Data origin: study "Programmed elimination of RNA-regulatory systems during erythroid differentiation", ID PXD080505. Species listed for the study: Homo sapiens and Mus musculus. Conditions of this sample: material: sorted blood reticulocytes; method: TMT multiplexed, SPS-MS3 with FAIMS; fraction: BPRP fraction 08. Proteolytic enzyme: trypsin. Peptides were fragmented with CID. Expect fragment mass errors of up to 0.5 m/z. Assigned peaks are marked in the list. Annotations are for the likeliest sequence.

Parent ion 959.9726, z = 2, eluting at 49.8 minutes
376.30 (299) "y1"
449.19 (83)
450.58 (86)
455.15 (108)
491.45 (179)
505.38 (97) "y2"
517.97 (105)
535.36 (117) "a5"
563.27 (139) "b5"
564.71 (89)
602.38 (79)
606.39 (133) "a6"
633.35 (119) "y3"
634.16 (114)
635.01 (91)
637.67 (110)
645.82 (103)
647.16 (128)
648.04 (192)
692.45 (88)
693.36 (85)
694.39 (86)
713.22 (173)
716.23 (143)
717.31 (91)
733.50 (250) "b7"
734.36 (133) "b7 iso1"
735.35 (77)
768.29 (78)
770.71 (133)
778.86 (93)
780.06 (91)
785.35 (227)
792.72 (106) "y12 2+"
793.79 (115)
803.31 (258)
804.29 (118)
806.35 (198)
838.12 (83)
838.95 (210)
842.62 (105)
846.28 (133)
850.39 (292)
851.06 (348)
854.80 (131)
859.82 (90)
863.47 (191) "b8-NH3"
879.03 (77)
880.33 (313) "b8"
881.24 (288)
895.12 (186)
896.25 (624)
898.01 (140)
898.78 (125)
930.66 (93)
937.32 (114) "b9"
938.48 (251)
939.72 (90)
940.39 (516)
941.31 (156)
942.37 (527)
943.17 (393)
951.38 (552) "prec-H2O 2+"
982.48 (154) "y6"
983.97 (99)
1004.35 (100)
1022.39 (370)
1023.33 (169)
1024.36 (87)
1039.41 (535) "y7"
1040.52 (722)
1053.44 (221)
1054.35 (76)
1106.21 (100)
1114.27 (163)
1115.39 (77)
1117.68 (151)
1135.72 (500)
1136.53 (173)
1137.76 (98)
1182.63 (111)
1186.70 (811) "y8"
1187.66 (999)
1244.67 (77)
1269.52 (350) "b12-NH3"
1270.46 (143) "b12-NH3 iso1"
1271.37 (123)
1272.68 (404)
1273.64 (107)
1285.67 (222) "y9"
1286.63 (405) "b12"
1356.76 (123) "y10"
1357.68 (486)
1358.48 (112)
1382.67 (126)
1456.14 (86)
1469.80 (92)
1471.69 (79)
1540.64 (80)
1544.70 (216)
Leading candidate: YDGQVAVFGSDFQEK(tmt), 99%
PTMs: a TMT 6/10/11-plex tag on K15
Precursor error: -0.3 ppm
Matched intensity: 27%
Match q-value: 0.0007
Protein match: Ubiquitin-like modifier-activating enzyme 1 (Uba1, Q02053)
Protein's organism: Mus musculus
Observed mass: 1917.931 Da
Order taken from the database: Y1-G3, Q4-V5, S10-F12